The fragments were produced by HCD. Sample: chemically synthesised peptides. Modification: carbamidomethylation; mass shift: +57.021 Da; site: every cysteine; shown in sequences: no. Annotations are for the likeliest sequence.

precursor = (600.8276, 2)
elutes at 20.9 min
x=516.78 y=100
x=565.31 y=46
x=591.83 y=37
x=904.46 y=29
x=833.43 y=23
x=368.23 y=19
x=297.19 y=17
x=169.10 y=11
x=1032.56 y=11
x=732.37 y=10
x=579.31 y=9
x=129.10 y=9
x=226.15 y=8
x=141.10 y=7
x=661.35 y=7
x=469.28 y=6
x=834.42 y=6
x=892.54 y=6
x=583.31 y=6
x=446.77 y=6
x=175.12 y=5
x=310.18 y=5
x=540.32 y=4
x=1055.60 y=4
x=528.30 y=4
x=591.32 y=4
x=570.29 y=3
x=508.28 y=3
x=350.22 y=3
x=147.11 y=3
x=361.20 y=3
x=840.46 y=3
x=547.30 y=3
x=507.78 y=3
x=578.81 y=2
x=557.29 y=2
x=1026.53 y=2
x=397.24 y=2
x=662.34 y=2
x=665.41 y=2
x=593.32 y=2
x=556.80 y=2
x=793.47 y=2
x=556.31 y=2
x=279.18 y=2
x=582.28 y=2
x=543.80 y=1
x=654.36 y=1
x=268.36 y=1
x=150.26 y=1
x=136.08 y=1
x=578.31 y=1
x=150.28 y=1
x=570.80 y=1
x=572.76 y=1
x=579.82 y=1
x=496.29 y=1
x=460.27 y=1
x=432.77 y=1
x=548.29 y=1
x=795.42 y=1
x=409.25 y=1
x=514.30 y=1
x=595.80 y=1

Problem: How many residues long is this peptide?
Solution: Number of residues: 11.

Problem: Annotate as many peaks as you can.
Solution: 175.12: y1+ +R, 361.20: y2+ +W, 460.27: y3+ +V, 547.30: y4+ +S, 661.35: y5+ +N, 732.37: y6+ +A, 833.43: y7+ +T, 904.46: y8+ +A, 1032.56: y9+ +K, 516.78: y9++, 565.31: y10++ +P, 169.10: b2+ +AP, 297.19: b3+ +K, 368.23: b4+ +A, 469.28: b5+ +T, 540.32: b6+ +A, 654.36: b7+ +N, 840.46: b9+ +SV, 1026.53: b10+ +W, 507.78: y9-H2O++, 508.28: y9-NH3++, 556.31: y10-H2O++, 556.80: y10-NH3++, 279.18: b3-H2O+, 350.22: b4-H2O+, 141.10: a2+, 591.83: precursor-H2O++, 226.15: int(PK)

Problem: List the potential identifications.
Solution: APKATANSVWR (confidence 99%)

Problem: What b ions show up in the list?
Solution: b2, b3, b4, b5, b6, b7, b9 and b10.

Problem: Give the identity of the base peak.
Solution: The identity of the m/z 516.78 peak is y9++: the last 9 residues (KATANSVWR), charge 2+.

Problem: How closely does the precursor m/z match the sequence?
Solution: From the calculated m/z, 600.8278, an error of -0.4 ppm follows.

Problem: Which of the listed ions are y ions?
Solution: y1, y2, y3, y4, y5, y6, y7, y8, y9 and y10.